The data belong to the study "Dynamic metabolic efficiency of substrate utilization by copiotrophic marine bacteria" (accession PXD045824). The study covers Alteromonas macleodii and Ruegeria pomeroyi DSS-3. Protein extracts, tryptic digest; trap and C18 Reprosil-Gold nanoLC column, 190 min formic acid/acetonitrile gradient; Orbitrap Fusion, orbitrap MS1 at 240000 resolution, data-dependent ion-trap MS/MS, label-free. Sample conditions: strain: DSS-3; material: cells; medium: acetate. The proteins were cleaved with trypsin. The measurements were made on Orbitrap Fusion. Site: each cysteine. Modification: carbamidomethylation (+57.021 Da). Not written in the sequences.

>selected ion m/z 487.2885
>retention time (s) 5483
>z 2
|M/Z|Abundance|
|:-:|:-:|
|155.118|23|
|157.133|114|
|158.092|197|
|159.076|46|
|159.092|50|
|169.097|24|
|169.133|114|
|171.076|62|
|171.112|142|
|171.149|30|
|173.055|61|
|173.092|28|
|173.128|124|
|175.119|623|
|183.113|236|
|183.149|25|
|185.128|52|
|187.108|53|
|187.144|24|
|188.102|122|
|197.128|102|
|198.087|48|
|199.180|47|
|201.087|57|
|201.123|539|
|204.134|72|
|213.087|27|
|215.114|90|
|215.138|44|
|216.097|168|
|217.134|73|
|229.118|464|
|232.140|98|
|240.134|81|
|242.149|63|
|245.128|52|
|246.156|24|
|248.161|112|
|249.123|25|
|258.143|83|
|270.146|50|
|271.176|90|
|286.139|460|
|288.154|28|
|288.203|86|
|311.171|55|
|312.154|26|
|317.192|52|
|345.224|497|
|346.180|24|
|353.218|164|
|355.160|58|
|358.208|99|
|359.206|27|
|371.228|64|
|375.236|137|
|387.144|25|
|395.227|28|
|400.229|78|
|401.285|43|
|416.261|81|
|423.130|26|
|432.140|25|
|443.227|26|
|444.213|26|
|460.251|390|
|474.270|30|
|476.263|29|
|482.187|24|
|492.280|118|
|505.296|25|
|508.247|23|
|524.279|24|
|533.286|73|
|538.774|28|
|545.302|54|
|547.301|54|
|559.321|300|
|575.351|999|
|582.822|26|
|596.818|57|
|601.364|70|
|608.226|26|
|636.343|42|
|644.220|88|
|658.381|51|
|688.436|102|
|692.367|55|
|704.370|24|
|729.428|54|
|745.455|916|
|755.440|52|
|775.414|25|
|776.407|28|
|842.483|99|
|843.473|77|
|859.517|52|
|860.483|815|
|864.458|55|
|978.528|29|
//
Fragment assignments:
y5 575.35
y7 745.46
y8 860.48
y1 175.12
a2 201.12
b2 229.12
b3 286.14
y1-NH3 158.09
int GL 171.11
y3 375.24
y6 688.44
y3-NH3 358.21
y2-NH3 271.18
y2 288.20
a3 258.14
int GLSL 371.23
int DG 173.06
int SLS-H2O 270.15
int SLS 288.15
Suggested sequence: IDGLSLSLR (confidence 0.99)
PTMs: none
Elemental formula: C42H76N12O14
Error: +2.1 ppm
Matched intensity: 51%
Organism: Ruegeria pomeroyi
Observed mass: 972.562 Da